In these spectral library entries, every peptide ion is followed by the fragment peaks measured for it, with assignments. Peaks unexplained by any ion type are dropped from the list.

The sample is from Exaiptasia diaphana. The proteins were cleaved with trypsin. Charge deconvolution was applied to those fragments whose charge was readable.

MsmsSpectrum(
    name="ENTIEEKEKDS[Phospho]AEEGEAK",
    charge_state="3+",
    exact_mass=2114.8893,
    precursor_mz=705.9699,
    mz=np.array([129.103, 130.087, 147.114, 200.140, 216.099, 218.151, 226.083, 244.094, 327.131, 329.183, 345.142, 404.216, 533.260, 662.304, 733.341, 802.361, 917.389, 1045.488, 1174.522, 1431.667, 1560.712, 1641.673, 1673.798, 1774.844]),
    RelativeIntensity=np.array([999, 240, 272, 101, 81, 400, 217, 145, 257, 66, 104, 142, 96, 89, 91, 161, 225, 93, 106, 88, 342, 92, 113, 105]),
    assignment=["y1-H2O", "y1-NH3", "y1", "y2-H2O", "a2", "y2", "b2-H2O", "b2", "b3-H2O", "y3-H2O", "b3", "y4", "y5", "y6", "y7", "y8-H3PO4", "y9-H3PO4", "y10-H3PO4", "y11-H3PO4", "y13-H3PO4", "y14-H3PO4", "y14-NH3", "y15-H3PO4", "y16-H3PO4"]
)
How sure: 99%

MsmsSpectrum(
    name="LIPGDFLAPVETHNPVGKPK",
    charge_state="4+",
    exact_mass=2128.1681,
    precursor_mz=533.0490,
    mz=np.array([110.072, 120.081, 129.103, 147.113, 199.181, 226.155, 227.176, 244.166, 270.109, 313.206, 320.124, 326.172, 353.158, 382.245, 417.177, 429.284, 482.199, 530.261, 553.802, 564.275, 601.299, 625.404, 643.351, 678.322, 687.383, 739.449, 876.503, 977.551, 1106.590, 1302.718]),
    RelativeIntensity=np.array([171, 207, 275, 60, 847, 182, 217, 577, 999, 55, 52, 102, 35, 148, 369, 101, 29, 269, 82, 95, 98, 576, 96, 307, 55, 193, 144, 123, 56, 569]),
    assignment=["Imm-H", "Imm-F", "y1-H2O", "y1", "a2", "y2-H2O", "b2", "y2", "int(PGD)", "y6^2", "int(GDF)", "int(PVE)", "int(THN)", "int(PVGK)", "int(PGDF)", "y4", "int(ETHN)", "int(PGDFL)", "y10^2", "int(PVETH)", "int(PGDFLA)", "y6", "b6", "int(PVETHN)", "y13^2", "y7", "y8", "y9", "y10", "y12"]
)
How sure: 99%

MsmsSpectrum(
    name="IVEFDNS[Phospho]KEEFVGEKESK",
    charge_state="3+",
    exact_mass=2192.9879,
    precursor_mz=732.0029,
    mz=np.array([120.081, 129.103, 130.087, 147.113, 185.165, 213.160, 234.145, 345.177, 363.189, 491.283, 677.347, 776.412, 804.377, 923.482, 1492.723, 1883.866]),
    RelativeIntensity=np.array([305, 622, 37, 71, 999, 388, 114, 57, 78, 49, 529, 80, 55, 122, 144, 173]),
    assignment=["Imm-F", "y1-H2O", "y1-NH3", "y1", "a2", "b2", "y2", "y3-H2O", "y3", "y4", "y6", "y7", "y14-H3PO4^2", "y8", "y13-H3PO4", "y16-H3PO4"]
)
How sure: 99%

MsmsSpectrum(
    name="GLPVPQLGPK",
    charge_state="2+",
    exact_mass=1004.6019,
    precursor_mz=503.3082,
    mz=np.array([129.103, 143.118, 169.134, 171.113, 197.129, 226.119, 226.155, 244.166, 268.166, 301.187, 320.195, 339.203, 396.224, 414.271, 542.328, 639.383, 738.450, 835.506]),
    RelativeIntensity=np.array([34, 172, 457, 12, 122, 62, 16, 14, 12, 100, 103, 45, 20, 122, 12, 999, 45, 82]),
    assignment=["y1-H2O", "a2", "int(PV-CO)", "b2", "int(PV)", "int(PQ)", "y2-H2O", "y2", "b3", "y3", "y6^2", "int(PQL)", "int(PQLG)", "y4", "y5", "y6", "y7", "y8"]
)
How sure: 99%

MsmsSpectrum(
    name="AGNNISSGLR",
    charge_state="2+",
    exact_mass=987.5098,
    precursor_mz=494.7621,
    mz=np.array([129.065, 243.109, 340.126, 345.225, 357.151, 432.257, 453.208, 470.235, 519.288, 632.372, 746.415]),
    RelativeIntensity=np.array([31, 49, 46, 46, 69, 148, 53, 66, 999, 169, 131]),
    assignment=["b2", "b3", "b4-NH3", "y3", "b4", "y4", "b5-NH3", "b5", "y5", "y6", "y7"]
)
How sure: 99%